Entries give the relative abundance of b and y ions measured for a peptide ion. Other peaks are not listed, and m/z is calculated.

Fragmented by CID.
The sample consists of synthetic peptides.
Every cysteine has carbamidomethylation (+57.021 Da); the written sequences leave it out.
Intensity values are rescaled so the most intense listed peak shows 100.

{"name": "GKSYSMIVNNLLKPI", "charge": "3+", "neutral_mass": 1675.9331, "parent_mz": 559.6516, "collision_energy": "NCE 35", "peakList": {"186.124": [1, "b2"], "229.155": [35, "y2"], "262.129": [1, "b5^2"], "273.156": [1, "b3"], "292.213": [1, "y5^2"], "327.649": [4, "b6^2"], "349.234": [2, "y6^2"], "357.250": [17, "y3"], "384.191": [2, "b7^2"], "406.255": [2, "y7^2"], "433.726": [2, "b8^2"], "455.790": [6, "y8^2"], "470.334": [29, "y4"], "490.747": [3, "b9^2"], "512.332": [4, "y9^2"], "523.251": [6, "b5"], "547.769": [6, "b10^2"], "583.418": [7, "y5"], "604.311": [20, "b11^2"], "621.368": [1, "y11^2"], "654.292": [4, "b6"], "660.853": [17, "b12^2"], "697.461": [33, "y6"], "702.900": [2, "y12^2"], "724.900": [100, "b13^2"], "767.376": [8, "b7"], "773.427": [7, "b14^2"], "810.463": [1, "y14^2"], "811.504": [6, "y7"], "866.444": [4, "b8"], "910.572": [7, "y8"], "980.487": [1, "b9"], "1023.656": [1, "y9"], "1094.530": [2, "b10"], "1207.614": [2, "b11"], "1320.698": [9, "b12"]}}

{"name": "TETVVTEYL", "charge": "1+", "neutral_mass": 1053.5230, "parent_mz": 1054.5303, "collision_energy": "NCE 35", "peakList": {"295.165": [1, "y2"], "332.145": [2, "b3"], "424.208": [1, "y3"], "431.214": [6, "b4"], "525.255": [7, "y4"], "530.282": [23, "b5"], "624.324": [16, "y5"], "631.330": [9, "b6"], "723.392": [11, "y6"], "760.372": [51, "b7"], "824.440": [21, "y7"], "923.436": [100, "b8"], "953.483": [1, "y8"]}}

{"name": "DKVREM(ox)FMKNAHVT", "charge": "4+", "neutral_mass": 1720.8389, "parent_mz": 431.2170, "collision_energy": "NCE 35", "peakList": {"120.066": [1, "y1"], "167.104": [1, "b4^3"], "172.102": [1, "b3^2"], "210.119": [1, "b5^3"], "214.119": [1, "y4^2"], "219.134": [9, "y2"], "244.129": [4, "b2"], "250.153": [1, "b4^2"], "259.130": [1, "b6^3"], "267.474": [1, "y7^3"], "271.140": [4, "y5^2"], "308.153": [4, "b7^3"], "314.674": [3, "b5^2"], "316.497": [1, "y8^3"], "335.188": [1, "y6^2"], "343.198": [2, "b3"], "351.833": [1, "b8^3"], "356.193": [4, "y3"], "365.509": [3, "y9^3"], "388.192": [5, "b6^2"], "394.532": [10, "b9^3"], "400.708": [2, "y7^2"], "408.523": [4, "y10^3"], "427.230": [1, "y4"], "432.546": [1, "b10^3"], "456.225": [2, "b11^3"], "460.557": [6, "y11^3"], "461.726": [10, "b7^2"], "474.242": [5, "y8^2"], "493.580": [60, "y12^3"], "499.299": [3, "b4"], "527.246": [18, "b8^2"], "534.934": [100, "b13^3"], "541.273": [94, "y5"], "547.760": [3, "y9^2"], "591.294": [15, "b9^2"], "612.281": [1, "y10^2"], "628.341": [1, "b5"], "648.315": [1, "b10^2"], "669.368": [2, "y6"], "683.834": [1, "b11^2"], "690.332": [1, "y11^2"], "739.866": [1, "y12^2"], "752.363": [7, "b12^2"], "775.377": [1, "b6"], "800.408": [1, "y7"], "801.898": [1, "b13^2"], "803.913": [1, "y13^2"], "922.445": [1, "b7"], "1053.486": [1, "b8"]}}

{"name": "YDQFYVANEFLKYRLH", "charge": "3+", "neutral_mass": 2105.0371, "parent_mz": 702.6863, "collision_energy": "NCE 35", "peakList": {"269.161": [1, "y2"], "279.098": [5, "b2"], "294.666": [1, "y4^2"], "358.714": [1, "y5^2"], "407.156": [9, "b3"], "415.256": [1, "y6^2"], "425.262": [1, "y3"], "488.790": [2, "y7^2"], "553.311": [1, "y8^2"], "554.225": [10, "b4"], "588.325": [2, "y4"], "610.333": [19, "y9^2"], "645.851": [44, "y10^2"], "695.385": [19, "y11^2"], "716.420": [1, "y5"], "717.288": [4, "b5"], "759.867": [1, "b12^2"], "776.917": [100, "y12^2"], "816.356": [5, "b6"], "829.504": [1, "y6"], "841.398": [1, "b13^2"], "850.451": [85, "y13^2"], "887.393": [2, "b7"], "914.481": [37, "y14^2"], "919.449": [1, "b14^2"], "971.994": [17, "y15^2"], "975.991": [7, "b15^2"], "1001.436": [1, "b8"], "1105.615": [1, "y8"], "1130.479": [1, "b9"], "1277.547": [1, "b10"], "1290.695": [1, "y10"], "1390.631": [1, "b11"], "1518.726": [1, "b12"]}}

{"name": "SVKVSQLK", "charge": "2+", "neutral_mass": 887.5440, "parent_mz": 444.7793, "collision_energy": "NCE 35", "peakList": {"147.113": [7, "y1"], "187.108": [7, "b2"], "238.147": [1, "y4^2"], "251.155": [1, "b5^2"], "260.197": [10, "y2"], "315.184": [5, "b6^2"], "315.203": [5, "b3"], "351.729": [100, "y6^2"], "388.255": [6, "y3"], "401.263": [10, "y7^2"], "414.271": [15, "b4"], "475.287": [31, "y4"], "501.303": [2, "b5"], "574.356": [50, "y5"], "629.362": [5, "b6"], "702.451": [45, "y6"], "742.446": [10, "b7"], "801.519": [1, "y7"]}}